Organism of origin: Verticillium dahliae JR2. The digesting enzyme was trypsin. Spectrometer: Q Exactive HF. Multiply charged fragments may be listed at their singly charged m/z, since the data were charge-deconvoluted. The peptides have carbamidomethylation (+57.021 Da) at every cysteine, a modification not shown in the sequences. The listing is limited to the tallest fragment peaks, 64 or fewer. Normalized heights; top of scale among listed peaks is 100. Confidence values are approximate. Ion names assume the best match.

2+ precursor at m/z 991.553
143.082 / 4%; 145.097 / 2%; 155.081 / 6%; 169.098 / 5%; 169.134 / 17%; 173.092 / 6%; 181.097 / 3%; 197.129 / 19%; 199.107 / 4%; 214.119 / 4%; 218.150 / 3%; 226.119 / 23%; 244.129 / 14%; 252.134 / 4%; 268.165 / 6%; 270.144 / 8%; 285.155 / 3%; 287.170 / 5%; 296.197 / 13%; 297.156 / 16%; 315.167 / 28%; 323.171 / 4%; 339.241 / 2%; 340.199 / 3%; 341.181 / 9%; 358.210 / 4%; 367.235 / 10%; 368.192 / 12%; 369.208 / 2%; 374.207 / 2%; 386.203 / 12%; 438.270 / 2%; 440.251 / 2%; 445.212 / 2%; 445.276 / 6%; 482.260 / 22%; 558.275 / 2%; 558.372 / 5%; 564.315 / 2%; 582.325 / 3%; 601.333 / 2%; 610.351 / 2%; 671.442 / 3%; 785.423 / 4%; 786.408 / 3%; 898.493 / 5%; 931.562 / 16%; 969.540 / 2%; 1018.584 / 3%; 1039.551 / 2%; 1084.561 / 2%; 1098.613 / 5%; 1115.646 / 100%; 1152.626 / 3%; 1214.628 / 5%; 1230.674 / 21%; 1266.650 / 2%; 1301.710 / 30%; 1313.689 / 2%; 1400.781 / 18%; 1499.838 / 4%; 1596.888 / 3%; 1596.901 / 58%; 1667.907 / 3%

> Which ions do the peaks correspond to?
[(218.150, "y2"), (445.276, "y4"), (671.442, "y6"), (931.562, "y8"), (1115.646, "y10"), (1230.674, "y11"), (1301.710, "y12"), (1400.781, "y13"), (1499.838, "y14"), (1596.901, "y15"), (173.092, "b2"), (244.129, "b3"), (315.167, "b4"), (386.203, "b5"), (582.325, "b7"), (1098.613, "y10-17"), (155.081, "b2-18"), (226.119, "b3-18"), (297.156, "b4-18"), (368.192, "b5-18"), (564.315, "b7-18"), (145.097, "a2"), (287.170, "a4"), (358.210, "a5"), (143.082, "internal AA"), (169.098, "internal AP"), (169.134, "internal PV-28"), (197.129, "internal PV"), (214.119, "internal AAA"), (268.165, "internal APV"), (296.197, "internal PVV"), (367.235, "internal APVV"), (374.207, "internal PYL"), (445.212, "internal PSPY"), (482.260, "internal PVVAD"), (601.333, "internal PYLLN")]

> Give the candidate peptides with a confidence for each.
ATAAAPVVADPSPYLLNLAK (firm, 99%)

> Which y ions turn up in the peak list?
y2, y4, y6, y8, y10, y11, y12, y13, y14 and y15.

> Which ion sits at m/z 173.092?
m/z 173.092 is due to b2, that is, the first 2 residues (AT), charge 1+.

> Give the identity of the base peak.
mz=1115.646; ion=y10; description=the last 10 residues (PSPYLLNLAK), charge 1+

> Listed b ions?
b2, b3, b4, b5 and b7.